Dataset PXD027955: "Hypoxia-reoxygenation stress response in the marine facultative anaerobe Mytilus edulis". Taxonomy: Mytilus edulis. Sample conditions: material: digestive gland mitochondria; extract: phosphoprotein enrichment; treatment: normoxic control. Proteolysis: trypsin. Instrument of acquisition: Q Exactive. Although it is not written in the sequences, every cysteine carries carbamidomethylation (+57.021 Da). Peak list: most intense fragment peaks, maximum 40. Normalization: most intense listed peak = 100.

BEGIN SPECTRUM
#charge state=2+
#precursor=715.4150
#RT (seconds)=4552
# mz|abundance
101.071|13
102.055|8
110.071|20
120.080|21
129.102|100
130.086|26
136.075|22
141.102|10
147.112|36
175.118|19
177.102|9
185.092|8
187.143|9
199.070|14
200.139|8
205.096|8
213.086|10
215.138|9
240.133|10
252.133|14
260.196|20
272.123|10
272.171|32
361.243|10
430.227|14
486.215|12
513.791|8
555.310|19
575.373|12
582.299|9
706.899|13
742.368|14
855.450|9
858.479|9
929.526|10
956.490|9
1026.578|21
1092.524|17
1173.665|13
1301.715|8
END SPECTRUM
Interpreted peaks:
y1: 147.112
y2: 260.196
y3: 361.243
y5: 575.373
y10: 1173.665
y11: 1301.715
b6: 742.368
b7: 855.450
b8: 956.490
y1-18: 129.102
y1-17: 130.086
b2-17: 240.133
prec-17^2: 706.899
int DQEI: 486.215
Q immonium: 101.071
E immonium: 102.055
Potential peptides:
#1 KQDQEIITLTLK (0.99)
Elemental formula: C63H112N16O21; Precursor error: -2.3 ppm; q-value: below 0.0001; Protein: Uncharacterized protein (MEDL_13136, A0A8S3QTW6); Order not shown by the fragments: D3-I6